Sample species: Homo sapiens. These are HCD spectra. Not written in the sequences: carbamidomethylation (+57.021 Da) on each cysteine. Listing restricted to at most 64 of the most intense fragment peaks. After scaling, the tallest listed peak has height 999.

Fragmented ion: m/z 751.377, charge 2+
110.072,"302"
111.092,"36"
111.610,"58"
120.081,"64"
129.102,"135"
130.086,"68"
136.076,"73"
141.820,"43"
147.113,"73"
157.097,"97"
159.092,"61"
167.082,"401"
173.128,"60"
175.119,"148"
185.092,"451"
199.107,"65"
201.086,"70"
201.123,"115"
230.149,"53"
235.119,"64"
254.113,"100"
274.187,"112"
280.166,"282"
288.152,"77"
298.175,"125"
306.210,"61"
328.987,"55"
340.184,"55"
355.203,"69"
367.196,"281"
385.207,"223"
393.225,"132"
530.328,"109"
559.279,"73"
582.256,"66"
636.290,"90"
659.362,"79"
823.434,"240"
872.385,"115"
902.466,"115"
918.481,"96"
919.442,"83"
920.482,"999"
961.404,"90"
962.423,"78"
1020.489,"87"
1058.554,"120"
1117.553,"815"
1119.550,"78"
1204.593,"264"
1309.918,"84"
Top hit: PSLSPTMEEGNIVK
Confidence: firm
Chemical formula: C64H108N16O23S; Bond coverage: 8 of 13; Protein: Pyruvate dehydrogenase protein X component, mitochondrial (PDHX, O00330); Protein positions: 62-75; Measured neutral mass: 1500.739 Da; Order not shown by the fragments: P1-S2, M7-E8, G10-V13
Ions assigned:
- 129.10: y1-H2O
- 130.09: y1-NH3
- 147.11: y1
- 157.10: a2
- 167.08: b2-H2O
- 173.13: internal SL-CO
- 185.09: b2
- 199.11: internal PT
- 201.12: internal SL
- 280.17: b3-H2O
- 288.15: internal SLS
- 298.18: b3
- 367.20: b4-H2O
- 385.21: b4
- 530.33: y5
- 559.28: y10 2+
- 659.36: y6
- 919.44: y8
- 1020.49: y9
- 1117.55: y10
- 1204.59: y11